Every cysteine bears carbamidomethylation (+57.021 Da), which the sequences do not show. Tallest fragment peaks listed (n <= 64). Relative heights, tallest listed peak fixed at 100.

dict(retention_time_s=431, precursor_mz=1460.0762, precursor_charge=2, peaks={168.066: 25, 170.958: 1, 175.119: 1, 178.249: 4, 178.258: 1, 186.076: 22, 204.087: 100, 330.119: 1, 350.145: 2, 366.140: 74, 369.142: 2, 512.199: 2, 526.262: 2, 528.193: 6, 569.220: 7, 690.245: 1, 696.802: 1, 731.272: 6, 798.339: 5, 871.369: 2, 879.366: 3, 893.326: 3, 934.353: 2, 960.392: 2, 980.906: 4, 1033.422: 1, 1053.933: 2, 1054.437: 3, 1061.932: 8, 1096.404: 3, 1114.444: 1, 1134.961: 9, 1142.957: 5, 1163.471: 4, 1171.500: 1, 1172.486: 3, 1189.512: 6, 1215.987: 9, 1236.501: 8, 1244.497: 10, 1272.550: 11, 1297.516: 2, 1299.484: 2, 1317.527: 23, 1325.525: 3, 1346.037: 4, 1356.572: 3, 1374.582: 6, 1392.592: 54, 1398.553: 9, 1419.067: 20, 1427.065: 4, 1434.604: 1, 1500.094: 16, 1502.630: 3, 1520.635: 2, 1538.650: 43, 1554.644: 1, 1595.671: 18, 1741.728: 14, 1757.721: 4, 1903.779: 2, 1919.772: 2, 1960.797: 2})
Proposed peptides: {"EEQYN[Glycan:HexNAc3Hex6Fuc1]STYR selected as M+2": "very likely"}
Modifications: an N-glycan of composition HexNAc3Hex6Fuc1 on N5 | Formula: C116H181N17O69 | Calculated mass: 2916.1177 Da | Share of listed intensity explained: 64% | Cleavages seen: 2 of 8 | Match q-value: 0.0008 | Neutral mass: 2918.138 Da (M+2 peak) | Order not shown by the fragments: E1-N5, S6-Y8
Marked peaks: oxonium HexNAc-2H2O (168.066); y1+ (175.119); oxonium HexNAc-H2O (186.076); oxonium HexNAc (204.087); oxonium HexHexNAc (366.140); b3-H2O+ (369.142); oxonium HexHexNAcFuc (512.199); y4+ (526.262); oxonium Hex2HexNAc (528.193); Y1++ (696.802); Y2++ (798.339); Y2+Fuc++ (871.369); Y3++ (879.366); Y4++ (960.392); Y0+ (1189.512); Y1+ (1392.592); Y1+Fuc+ (1538.650); Y2+ (1595.671); Y2+Fuc+ (1741.728); Y3+ (1757.721); Y4+ (1919.772)

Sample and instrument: Species of origin: Homo sapiens. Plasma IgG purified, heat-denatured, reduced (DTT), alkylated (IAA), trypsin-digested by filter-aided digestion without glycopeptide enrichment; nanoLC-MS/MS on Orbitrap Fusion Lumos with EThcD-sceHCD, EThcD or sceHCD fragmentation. The protease used was trypsin. Instrument used: Orbitrap Fusion Lumos. Fragmentation used: HCD.